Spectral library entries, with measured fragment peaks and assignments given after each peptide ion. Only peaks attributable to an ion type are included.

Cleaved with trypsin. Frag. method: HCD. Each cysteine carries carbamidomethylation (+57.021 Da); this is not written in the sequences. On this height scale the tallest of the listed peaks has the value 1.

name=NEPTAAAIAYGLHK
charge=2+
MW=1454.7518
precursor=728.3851
#m/z	RA	Ion
171.113	0.384	int(GL)
181.097	0.259	int(PT-H2O)
199.108	0.444	int(PT)
216.098	0.866	a2
226.083	0.411	b2-H2O
244.093	0.583	b2
252.135	0.417	int(PTA-H2O)
266.162	0.170	y2-H2O
270.145	0.332	int(PTA)
284.173	0.444	y2
341.145	0.072	b3
397.260	0.059	y3
412.219	0.312	int(PTAAA)
425.171	0.051	b4-NH3
454.277	0.277	y4
495.222	0.057	b5-H2O
507.796	0.060	y10(2+)
525.305	0.119	int(PTAAAI)
567.243	0.049	b6-NH3
597.835	0.072	y12-H2O(2+)
606.842	0.755	y12(2+)
617.344	0.377	y5
688.379	0.728	y6
801.463	0.633	y7
872.500	0.750	y8
943.537	0.752	y9
1014.575	0.711	y10
1115.624	0.432	y11
1194.668	0.092	y12-H2O
1212.677	1.000	y12
P(correct): 99%

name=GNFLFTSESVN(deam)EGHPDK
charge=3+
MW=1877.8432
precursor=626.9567
#m/z	RA	Ion
155.045	0.364	b2-NH3
161.093	0.064	int(TS-CO)
171.077	0.085	int(TS-H2O)
172.072	1.000	b2
189.087	0.184	int(TS)
221.129	0.307	int(FT-CO)
231.114	0.073	int(FT-H2O)
233.165	0.475	int(FL-CO)
249.124	0.201	int(FT)
261.160	0.262	int(FL)
262.141	0.061	y2
286.105	0.062	int(SES-H2O)
291.146	0.085	a3
302.116	0.061	b3-NH3
304.113	0.076	int(SES)
319.141	0.573	b3
359.193	0.632	y3
399.178	0.060	y7(2+)
415.201	0.074	b4-NH3
439.157	0.120	int(N(deam)EGH)
496.248	0.063	y4
553.276	0.200	y5
591.263	0.059	y11-H2O(2+)
600.264	0.146	y11(2+)
641.780	0.050	y12-H2O(2+)
650.787	0.152	y12(2+)
664.304	0.047	y6-H2O
682.317	0.249	y6
715.320	0.072	y13-H2O(2+)
724.326	0.175	y13(2+)
779.331	0.055	y7-H2O
797.345	0.672	y7
896.413	0.218	b8
983.449	0.446	b9
1112.490	0.166	y10
1199.518	0.347	y11
1300.568	0.209	y12
1447.649	0.068	y13
P(correct): 98%